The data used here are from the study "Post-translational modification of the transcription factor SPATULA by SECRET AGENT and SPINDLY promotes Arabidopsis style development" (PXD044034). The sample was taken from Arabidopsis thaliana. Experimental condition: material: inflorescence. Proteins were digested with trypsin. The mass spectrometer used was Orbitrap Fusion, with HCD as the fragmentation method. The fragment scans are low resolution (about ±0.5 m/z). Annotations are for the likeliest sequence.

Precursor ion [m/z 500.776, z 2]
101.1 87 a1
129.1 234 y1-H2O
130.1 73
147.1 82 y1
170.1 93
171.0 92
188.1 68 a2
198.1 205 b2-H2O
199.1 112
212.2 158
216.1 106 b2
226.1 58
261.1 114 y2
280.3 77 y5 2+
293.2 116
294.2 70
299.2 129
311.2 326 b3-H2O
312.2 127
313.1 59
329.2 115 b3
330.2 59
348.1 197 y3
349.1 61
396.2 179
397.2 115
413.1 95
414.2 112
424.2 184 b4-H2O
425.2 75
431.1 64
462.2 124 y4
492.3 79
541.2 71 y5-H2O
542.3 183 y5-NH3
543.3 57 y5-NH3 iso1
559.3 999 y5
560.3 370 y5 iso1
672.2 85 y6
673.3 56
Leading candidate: QSLIPNSNK (prob. 0.99)
Modified residues: none
Chemical formula: C42H73N13O15
Calculated monoisotopic mass: 999.5349 Da
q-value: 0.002
Peptide ends: one end was not made by the enzyme